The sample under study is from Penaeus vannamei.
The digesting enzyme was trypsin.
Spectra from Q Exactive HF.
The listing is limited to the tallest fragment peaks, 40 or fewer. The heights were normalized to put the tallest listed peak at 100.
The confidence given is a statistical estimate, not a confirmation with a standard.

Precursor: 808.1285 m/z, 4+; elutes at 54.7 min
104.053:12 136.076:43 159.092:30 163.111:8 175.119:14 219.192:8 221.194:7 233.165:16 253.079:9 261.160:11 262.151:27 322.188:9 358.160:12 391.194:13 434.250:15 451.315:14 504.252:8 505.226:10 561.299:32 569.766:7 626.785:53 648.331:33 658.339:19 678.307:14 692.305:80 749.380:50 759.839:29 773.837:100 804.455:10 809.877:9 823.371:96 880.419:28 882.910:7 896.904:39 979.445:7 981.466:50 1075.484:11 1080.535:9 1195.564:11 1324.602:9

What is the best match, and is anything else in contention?
  (+304.21)-ESHPHDMNMYVFIEDVTMTSGIESR	99%

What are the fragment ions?
175.119 y1 | 262.151 y2 | 391.194 y3 | 561.299 y5 | 648.331 y6 | 749.380 y7 | 880.419 y8 | 981.466 y9 | 1080.535 y10 | 1195.564 y11 | 1324.602 y12 | 434.250 b1 | 658.339 b3 | 504.252 b6++ | 569.766 b7++ | 626.785 b8++ | 692.305 b9++ | 773.837 b10++ | 823.371 b11++ | 896.904 b12++ | 1075.484 b15++ | 233.165 int FI-CO | 261.160 int FI | 358.160 int IED | 505.226 int FIED | 104.053 Imm-M | 136.076 Imm-Y

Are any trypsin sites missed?
There are none.